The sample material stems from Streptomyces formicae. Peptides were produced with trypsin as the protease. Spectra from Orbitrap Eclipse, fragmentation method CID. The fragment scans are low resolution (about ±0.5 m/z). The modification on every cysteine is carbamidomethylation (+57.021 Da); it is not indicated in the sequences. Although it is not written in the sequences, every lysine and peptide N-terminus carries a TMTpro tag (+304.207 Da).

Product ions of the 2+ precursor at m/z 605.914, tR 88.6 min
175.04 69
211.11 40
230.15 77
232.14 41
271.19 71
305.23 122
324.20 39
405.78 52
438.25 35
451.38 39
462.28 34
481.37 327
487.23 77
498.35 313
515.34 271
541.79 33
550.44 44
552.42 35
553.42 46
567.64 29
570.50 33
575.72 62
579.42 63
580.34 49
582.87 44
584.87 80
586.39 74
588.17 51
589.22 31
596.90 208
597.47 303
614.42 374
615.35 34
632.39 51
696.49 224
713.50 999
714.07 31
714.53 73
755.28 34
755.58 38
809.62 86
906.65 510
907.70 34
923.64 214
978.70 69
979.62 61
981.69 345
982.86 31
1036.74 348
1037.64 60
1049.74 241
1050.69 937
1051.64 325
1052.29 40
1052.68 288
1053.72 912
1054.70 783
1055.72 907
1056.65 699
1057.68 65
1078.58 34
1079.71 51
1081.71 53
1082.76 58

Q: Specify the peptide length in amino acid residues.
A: 8 residues long.

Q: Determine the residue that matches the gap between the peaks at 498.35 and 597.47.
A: The spacing comes out at 99.12. That corresponds to valine (V), residue mass 99.07.

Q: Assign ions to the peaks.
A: y1 175.04 | y4 498.35 | y5 597.47 | y6 696.49 | y7 809.62 | b2 515.34 | b3 614.42 | b4 713.50 | b6 923.64 | b7 1036.74 | y2-NH3 271.19 | y4-NH3 481.37 | y5-H2O 579.42 | a3 586.39 | prec-H2O++ 596.90 | b3 iso1 615.35 | b7 iso1 1037.64

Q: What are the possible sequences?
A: PLVVPILR
Match confidence: confident, 99%

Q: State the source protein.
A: Uracil phosphoribosyltransferase (upp, A0ABY3WU00), residues 71 to 78.

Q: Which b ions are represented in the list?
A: b2, b3, b4, b6 and b7.